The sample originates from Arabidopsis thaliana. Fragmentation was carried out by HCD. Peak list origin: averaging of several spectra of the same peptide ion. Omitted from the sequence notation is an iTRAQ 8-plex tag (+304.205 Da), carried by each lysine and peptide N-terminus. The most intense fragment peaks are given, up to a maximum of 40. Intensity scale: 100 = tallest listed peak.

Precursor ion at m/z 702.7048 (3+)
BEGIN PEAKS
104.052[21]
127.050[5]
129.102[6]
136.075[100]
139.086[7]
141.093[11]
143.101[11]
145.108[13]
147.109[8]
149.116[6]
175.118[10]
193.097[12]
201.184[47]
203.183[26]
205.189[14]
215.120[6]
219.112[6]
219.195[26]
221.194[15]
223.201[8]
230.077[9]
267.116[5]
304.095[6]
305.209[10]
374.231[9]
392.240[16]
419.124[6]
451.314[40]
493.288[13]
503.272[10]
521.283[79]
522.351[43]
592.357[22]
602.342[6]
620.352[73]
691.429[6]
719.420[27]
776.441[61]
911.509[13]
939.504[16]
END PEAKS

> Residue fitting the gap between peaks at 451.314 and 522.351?
The distance between the peaks is 71.037, which fits the residue mass of alanine (A), 71.037.

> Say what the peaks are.
y1+ = 451.314 | y2+ = 522.351 | b1+ = 392.240 | b2+ = 521.283 | b3+ = 620.352 | b4+ = 719.420 | b5+ = 776.441 | b6+ = 939.504 | b2-H2O+ = 503.272 | b3-H2O+ = 602.342 | a2+ = 493.288 | a3+ = 592.357 | a4+ = 691.429 | a6+ = 911.509 | internal-DN = 230.077 | internal-MGD = 304.095 | internal-MGDD = 419.124 | imm M = 104.052 | imm Y = 136.075 | tag ion = 305.209

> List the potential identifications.
SEVVGYMGDDNLAK
Confidence in the match: 0.99
Lower-ranked matches: none

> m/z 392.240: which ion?
Peak at m/z 392.240, assigned b1+: the first residue (S), charge 1+.